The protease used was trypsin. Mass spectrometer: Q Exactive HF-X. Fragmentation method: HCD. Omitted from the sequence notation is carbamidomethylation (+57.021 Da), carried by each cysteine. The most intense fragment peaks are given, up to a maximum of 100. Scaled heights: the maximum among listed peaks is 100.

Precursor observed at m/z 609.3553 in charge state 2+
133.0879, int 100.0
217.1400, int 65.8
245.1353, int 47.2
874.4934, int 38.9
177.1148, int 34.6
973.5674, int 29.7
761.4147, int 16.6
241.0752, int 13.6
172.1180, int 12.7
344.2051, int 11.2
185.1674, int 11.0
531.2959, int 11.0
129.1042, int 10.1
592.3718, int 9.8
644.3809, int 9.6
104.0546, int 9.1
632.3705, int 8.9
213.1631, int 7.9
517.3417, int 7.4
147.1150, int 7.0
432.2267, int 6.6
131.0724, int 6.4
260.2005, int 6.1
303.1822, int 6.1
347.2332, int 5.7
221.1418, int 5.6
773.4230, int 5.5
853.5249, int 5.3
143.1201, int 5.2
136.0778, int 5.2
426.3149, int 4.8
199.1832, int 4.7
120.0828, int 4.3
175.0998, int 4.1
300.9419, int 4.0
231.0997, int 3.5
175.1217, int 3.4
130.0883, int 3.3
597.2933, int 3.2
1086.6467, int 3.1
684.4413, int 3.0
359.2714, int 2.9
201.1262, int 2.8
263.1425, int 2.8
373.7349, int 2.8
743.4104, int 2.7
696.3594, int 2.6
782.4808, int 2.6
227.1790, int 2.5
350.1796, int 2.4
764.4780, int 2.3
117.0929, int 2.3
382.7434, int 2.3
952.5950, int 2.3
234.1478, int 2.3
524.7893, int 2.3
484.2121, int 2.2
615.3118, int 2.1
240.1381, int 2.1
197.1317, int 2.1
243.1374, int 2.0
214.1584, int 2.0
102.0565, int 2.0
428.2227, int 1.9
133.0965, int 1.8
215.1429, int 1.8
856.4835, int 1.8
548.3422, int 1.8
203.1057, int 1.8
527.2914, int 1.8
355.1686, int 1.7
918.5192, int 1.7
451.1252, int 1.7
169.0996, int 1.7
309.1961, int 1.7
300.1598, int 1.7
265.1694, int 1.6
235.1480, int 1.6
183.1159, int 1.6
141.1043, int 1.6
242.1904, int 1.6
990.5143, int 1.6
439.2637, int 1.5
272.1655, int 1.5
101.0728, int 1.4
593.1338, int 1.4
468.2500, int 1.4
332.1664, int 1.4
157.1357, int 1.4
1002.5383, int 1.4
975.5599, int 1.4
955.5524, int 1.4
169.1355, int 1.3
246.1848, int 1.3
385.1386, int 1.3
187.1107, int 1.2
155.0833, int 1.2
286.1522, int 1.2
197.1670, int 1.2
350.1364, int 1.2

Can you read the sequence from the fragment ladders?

The precursor sits at m/z 609.3553 with charge 2+, so the neutral mass is 1216.696 Da.

Here is the y series, read from the C-terminus and starting from water plus a proton (19.018):
y1 147.1150: +128.0972 = K
y2 260.2005: +113.0855 = L/I
y3 359.2714: +99.0709 = V
y5 517.3417: +158.0703 = a gap that may be A + S, or G + T (this step gives no order)
y6 632.3705: +115.0288 = D
y7 761.4147: +129.0442 = E
y8 874.4934: +113.0787 = L/I
y9 973.5674: +99.0740 = V
y10 1086.6467: +113.0793 = L/I
Spacing between the final y ion and MH+: 131.06 = M

From a start of one proton (1.007), the b ions read from the N-terminal end:
b2 245.1353: +244.1280 = a gap that may be F + P, or L/I + M (this step gives no order)
b3 344.2051: +99.0698 = V

That gives MLVLED{158.0703}VLK; these steps do not settle the rest. L is written for L/I.

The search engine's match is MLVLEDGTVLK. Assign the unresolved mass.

GT weighs 158.069, for the gap of 158.0703.
The peptide's calculated mass is 1216.674 Da.

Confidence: 0.99
Ions assigned: a(2)+ 217.1400, b(2)+ 245.1353, y(8)+ 874.4934, y(9)+ 973.5674, y(7)+ 761.4147, b(3)+ 344.2051, y(1)-H2O+ 129.1042, imm(M) 104.0546, y(6)+ 632.3705, y(5)+ 517.3417, y(1)+ 147.1150, y(2)+ 260.2005, y(1)-NH3+ 130.0883, y(10)+ 1086.6467, y(3)+ 359.2714, y(7)-H2O+ 743.4104, imm(E) 102.0565, y(8)-H2O+ 856.4835, y(2)-H2O+ 242.1904, y(9)-H2O+ 955.5524